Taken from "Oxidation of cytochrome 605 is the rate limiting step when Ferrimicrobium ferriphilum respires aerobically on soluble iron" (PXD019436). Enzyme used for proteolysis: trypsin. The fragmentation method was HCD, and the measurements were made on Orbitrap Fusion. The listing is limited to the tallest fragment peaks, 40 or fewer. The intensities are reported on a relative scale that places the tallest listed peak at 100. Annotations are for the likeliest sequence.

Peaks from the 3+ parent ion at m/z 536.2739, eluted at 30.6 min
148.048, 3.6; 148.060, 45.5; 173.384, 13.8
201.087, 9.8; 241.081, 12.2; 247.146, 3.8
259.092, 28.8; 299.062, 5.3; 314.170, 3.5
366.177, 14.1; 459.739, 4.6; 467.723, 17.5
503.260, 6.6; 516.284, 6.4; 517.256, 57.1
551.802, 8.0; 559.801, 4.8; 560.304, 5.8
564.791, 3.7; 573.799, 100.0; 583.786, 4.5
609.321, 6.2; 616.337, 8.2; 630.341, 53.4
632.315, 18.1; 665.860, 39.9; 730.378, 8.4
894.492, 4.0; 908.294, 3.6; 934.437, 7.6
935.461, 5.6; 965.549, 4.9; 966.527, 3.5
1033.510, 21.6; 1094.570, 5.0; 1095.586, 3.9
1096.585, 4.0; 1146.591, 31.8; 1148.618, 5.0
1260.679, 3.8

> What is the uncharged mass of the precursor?
That works out to 1605.800 Da: (m/z − 1.00728) × 3.

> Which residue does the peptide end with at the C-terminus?
E, glutamate.

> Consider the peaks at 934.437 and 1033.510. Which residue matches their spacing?
Gap of 99.073 observed, consistent with residue mass 99.068 for valine (V).

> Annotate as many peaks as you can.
[(148.060, "y1 +E"), (366.177, "b3 +LDH"), (934.437, "b8"), (467.723, "b8²⁺"), (1033.510, "b9 +V"), (517.256, "b9²⁺"), (1146.591, "b10 +L"), (573.799, "b10²⁺"), (630.341, "b11²⁺ +L"), (665.860, "b12²⁺ +A"), (730.378, "b13²⁺ +E"), (259.092, "y2-H2O"), (564.791, "b10-H2O²⁺"), (201.087, "int. EA"), (314.170, "int. LAE")]

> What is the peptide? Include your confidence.
LDHPDREAVLLAEE
Estimated probability: 99%

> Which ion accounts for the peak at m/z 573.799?
m/z 573.799 is assigned as b10²⁺, that is, the first 10 residues (LDHPDREAVL), charge 2+.

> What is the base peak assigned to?
That's b10²⁺ at m/z 573.799, in other words the first 10 residues (LDHPDREAVL), charge 2+.

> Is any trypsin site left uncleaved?
Uncut after R6; total 1.